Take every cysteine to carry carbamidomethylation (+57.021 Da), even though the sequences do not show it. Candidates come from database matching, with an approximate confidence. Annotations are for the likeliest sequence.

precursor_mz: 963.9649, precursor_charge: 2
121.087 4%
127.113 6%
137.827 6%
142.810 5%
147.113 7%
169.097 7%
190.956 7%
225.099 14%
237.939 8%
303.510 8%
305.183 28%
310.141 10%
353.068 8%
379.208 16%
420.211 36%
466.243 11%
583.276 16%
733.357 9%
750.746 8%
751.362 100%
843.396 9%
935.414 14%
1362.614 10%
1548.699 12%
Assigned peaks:
- 147.113: y1
- 305.183: y3
- 420.211: y4
- 583.276: y5
- 751.362: y7
- 1362.614: y12
- 1548.699: y14
- 843.396: y15++
- 379.208: b3
- 466.243: b4
- 733.357: y7-H2O
- 169.097: internal-PA
- 225.099: internal-HS
Hits: {"IQHSVTTFFDPAYN(deam)GTK": "99%"}
Elemental formula: C88H127N21O28
Precursor error: -0.4 ppm
Explained intensity: 77%
Bond coverage: 9 of 16
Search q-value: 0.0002
Protein match: Uncharacterized protein LOC113508942 isoform X1 (LOC113508942, A0A7E5X5Q3)
Position in protein: 788-804
Taxon: Trichoplusia ni

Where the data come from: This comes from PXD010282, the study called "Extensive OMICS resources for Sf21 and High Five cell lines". Organisms in this study: Spodoptera frugiperda and Trichoplusia ni. Sample details: strain: High Five; material: cells; extract: tryptic peptides, high pH reversed-phase prefractionated; method: MaxQuant Andromeda peak list, HCD FTMS. The proteins underwent trypsin digestion. Fragments with a clear isotope pattern were recalculated as singly charged ions.